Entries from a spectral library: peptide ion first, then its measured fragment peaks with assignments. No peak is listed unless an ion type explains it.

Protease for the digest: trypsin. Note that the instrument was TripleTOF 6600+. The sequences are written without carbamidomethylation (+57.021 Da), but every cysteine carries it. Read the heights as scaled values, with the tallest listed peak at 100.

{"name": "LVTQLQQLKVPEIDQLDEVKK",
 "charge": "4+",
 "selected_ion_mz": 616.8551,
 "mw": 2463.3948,
 "x": [130.086, 185.166, 213.159, 230.115, 257.126, 275.206, 314.213, 343.198, 421.733, 430.250, 455.212, 731.422, 751.410, 859.488, 947.019, 955.524, 974.516, 1003.577, 1087.601, 1133.697, 1216.653, 1313.697, 1412.757, 2023.135],
 "I": [8, 100, 38, 39, 8, 10, 10, 18, 10, 8, 18, 31, 38, 18, 10, 10, 25, 10, 10, 8, 13, 28, 20, 35],
 "label": ["y1-NH3", "a2", "b2", "internal-TQ", "internal-QQ", "y2", "b3", "internal-TQL", "y7-NH3²⁺", "y7²⁺", "internal-PEID", "y6", "y19³⁺", "y7", "y16-NH3²⁺", "y16²⁺", "y8", "y17-NH3²⁺", "y9", "b10-H2O", "y10", "y11", "y12", "y17"]}
ID confidence: near certain, 99%

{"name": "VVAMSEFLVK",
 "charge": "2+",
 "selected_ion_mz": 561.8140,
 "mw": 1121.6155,
 "x": [120.083, 129.102, 147.111, 171.150, 199.146, 246.178, 270.180, 427.227, 477.235, 506.329, 722.413, 853.448, 877.452, 924.487, 1023.562],
 "I": [3, 2, 4, 50, 28, 2, 7, 1, 3, 3, 15, 23, 1, 100, 13],
 "label": ["immonium F", "y1-H2O", "y1", "a2", "b2", "y2", "b3", "y7²⁺", "internal-SEFL", "y4", "y6", "y7", "b8", "y8", "y9"]}
ID confidence: near certain, 99%